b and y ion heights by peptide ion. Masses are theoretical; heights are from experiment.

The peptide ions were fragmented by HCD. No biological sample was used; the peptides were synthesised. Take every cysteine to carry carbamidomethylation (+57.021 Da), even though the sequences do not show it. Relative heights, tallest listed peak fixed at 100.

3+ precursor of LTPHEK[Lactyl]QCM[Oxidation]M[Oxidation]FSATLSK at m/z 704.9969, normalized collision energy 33
(606.346,100) y6
(234.145,87) y2
(753.414,82) y7
(215.139,52) b2
(147.113,50) y1
(448.277,46) y4
(900.450,39) y8
(347.229,38) y3
(519.314,36) y5
(906.468,24) b7
(778.409,18) b6
(524.246,12) y9++
(578.293,12) b5
(1047.485,12) y9
(453.738,10) b7++
(449.251,8) b4
(450.728,4) y8++

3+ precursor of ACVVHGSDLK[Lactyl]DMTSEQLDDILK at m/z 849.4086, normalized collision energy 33
(1060.552,100) y9
(1161.600,73) y10
(716.419,50) y6
(603.335,50) y5
(973.520,41) y8
(624.292,39) b6
(488.308,38) y4
(1407.667,37) y12
(260.197,37) y2
(844.477,35) y7
(147.113,32) y1
(373.281,22) y3
(1292.640,21) y11
(826.351,4) b8
(331.143,4) b3
(581.304,3) y10++
(422.742,2) y7++

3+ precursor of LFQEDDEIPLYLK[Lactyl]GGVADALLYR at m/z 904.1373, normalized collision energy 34
(1034.563,100) y10
(821.452,29) y7
(1234.679,28) y11
(977.541,27) y9
(635.388,25) y5
(990.441,15) b8
(877.357,15) b7
(175.119,15) y1
(750.414,12) y6
(1347.763,9) y12
(338.182,8) y2
(451.266,7) y3
(920.520,6) y8
(389.218,6) b3
(1510.826,5) y13
(1363.642,5) b11
(261.160,4) b2
(748.315,4) b6
(1200.578,3) b10
(564.350,3) y4
(1087.494,3) b9
(518.261,3) b4
(633.288,3) b5
(1720.963,2) y15

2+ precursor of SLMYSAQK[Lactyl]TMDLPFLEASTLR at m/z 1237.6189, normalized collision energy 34
(1033.568,100) y9
(1146.652,68) y10
(175.119,64) y1
(1493.767,57) y13
(201.123,56) b2
(1392.719,40) y12
(547.320,38) y5
(1261.679,28) y11
(1693.883,25) y14
(332.164,24) b3
(288.203,23) y2
(676.362,20) y6
(476.283,16) y4
(789.446,15) y7

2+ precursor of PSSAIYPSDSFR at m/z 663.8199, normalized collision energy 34
(708.331,100) y6
(871.394,87) y7
(343.161,47) b4
(1142.548,39) y10
(1229.580,35) y11
(984.479,34) y8
(409.219,27) y3
(175.119,20) y1
(1055.516,17) y9
(185.092,16) b2
(272.124,15) b3
(456.245,12) b5
(611.278,6) y5
(619.309,2) b6
(354.669,2) y6++
(436.201,2) y7++
(322.187,2) y2

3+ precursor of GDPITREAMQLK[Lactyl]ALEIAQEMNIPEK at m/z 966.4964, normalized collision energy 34
(1596.841,100) b14
(1412.720,99) b12
(1725.884,78) b15
(1838.968,56) b16
(1414.725,26) y12
(147.113,16) y1
(919.988,14) b16++
(863.446,11) b15++
(486.292,11) y4
(383.193,7) b4
(373.208,7) y3
(270.108,6) b3

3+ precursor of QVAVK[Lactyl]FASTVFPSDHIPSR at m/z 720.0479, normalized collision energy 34
(908.458,100) y8
(1055.527,61) y9
(359.204,48) y3
(609.347,32) y5
(454.733,27) y8++
(299.171,17) b3
(175.119,16) y1
(228.134,15) b2
(528.267,14) y9++
(1342.675,14) y12
(1154.595,13) y10
(1413.712,12) y13
(811.406,11) y7
(472.288,10) y4
(1255.643,9) y11
(1560.781,8) y14
(724.374,6) y6
(398.240,5) b4
(707.360,4) y13++
(671.841,4) y12++
(780.894,4) y14++
(406.206,4) y7++
(816.461,4) b7
(305.177,3) y5++
(745.424,3) b6
(373.216,2) b6++
(452.250,2) b8++
(992.512,2) b18++
(262.151,2) y2
(362.690,2) y6++
(299.682,1) b5++

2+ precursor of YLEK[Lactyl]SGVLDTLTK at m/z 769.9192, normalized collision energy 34
(933.525,100) y9
(277.155,56) b2
(846.493,49) y8
(1262.684,42) y11
(690.403,41) y6
(1133.641,37) y10
(462.292,33) y4
(577.319,28) y5
(248.160,22) y2
(147.113,21) y1
(361.245,14) y3
(406.197,12) b3
(789.472,8) y7
(606.313,6) b4
(567.324,4) y10++
(1375.768,3) y12

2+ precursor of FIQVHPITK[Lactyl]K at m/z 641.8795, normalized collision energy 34
(658.413,100) y5
(389.218,45) b3
(795.472,38) y6
(448.277,24) y3
(894.541,22) y7
(1022.599,20) y8
(261.160,19) b2
(625.346,16) b5
(347.229,16) y2
(147.113,13) y1
(561.361,8) y4
(568.345,8) y9++
(488.287,7) b4
(398.240,6) y6++
(511.803,5) y8++
(835.482,4) b7
(936.530,3) b8
(1136.646,3) b9
(329.710,3) y5++
(722.398,2) b6
(1135.683,2) y9

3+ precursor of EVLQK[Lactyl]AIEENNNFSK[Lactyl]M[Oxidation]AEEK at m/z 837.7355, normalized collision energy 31
(910.419,100) y7
(229.118,94) b2
(623.271,67) y5
(147.113,59) y1
(276.155,54) y2
(476.235,52) y4
(823.387,49) y6
(741.414,41) b6
(1057.487,34) y8
(405.198,22) y3
(342.202,19) b3
(670.377,17) b5
(470.261,15) b4
(455.713,14) y7++
(854.498,13) b7
(1171.530,13) y9
(412.197,12) y6++
(529.247,11) y8++
(1399.616,9) y11
(203.103,7) y3++
(1285.573,6) y10
(1657.701,5) y13
(1021.473,5) y16++
(1528.658,4) y12
(1018.486,3) b16++
(983.541,3) b8
(670.838,2) b11++
(801.394,2) b13++
(1454.712,2) b12
(1142.044,1) y18++
(613.817,1) b10++
(1226.626,1) b10
(1085.502,1) y17++

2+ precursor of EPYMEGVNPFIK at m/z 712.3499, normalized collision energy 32
(774.451,100) y7
(147.113,81) y1
(504.318,55) y4
(452.250,52) y8++
(903.493,47) y8
(227.103,36) b2
(260.197,21) y2
(1034.534,15) y9
(618.361,14) y5
(1197.597,13) y10
(650.249,11) b5
(647.829,10) y11++
(390.166,8) b3
(920.382,3) b8
(707.271,3) b6
(521.206,3) b4
(1164.503,2) b10
(407.265,2) y3
(806.339,1) b7

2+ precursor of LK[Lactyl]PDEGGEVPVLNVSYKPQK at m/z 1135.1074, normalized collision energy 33
(1272.731,100) y11
(372.224,58) y3
(314.207,28) b2
(978.507,20) y18++
(750.414,17) y6
(500.319,15) y4
(1076.610,13) y9
(963.526,13) y8
(1956.007,13) y18
(1371.799,11) y12
(849.483,8) y7
(1614.885,7) y15
(898.415,6) b8
(663.382,5) y5
(275.171,5) y2
(1743.928,4) y16
(1557.864,4) y14
(147.113,4) y1
(636.869,4) y11++
(1500.842,3) y13

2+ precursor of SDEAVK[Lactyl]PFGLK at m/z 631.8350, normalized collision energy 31
(561.340,100) y5
(203.066,62) b2
(761.456,54) y6
(403.146,43) b4
(332.109,41) b3
(860.524,27) y7
(931.561,23) y8
(260.197,19) y2
(147.113,18) y1
(1060.604,18) y9
(317.218,18) y3
(502.214,11) b5
(430.766,9) y7++
(464.287,8) y4
(466.284,4) y8++
(381.231,3) y6++
(530.805,2) y9++
(702.330,1) b6
(1003.473,1) b9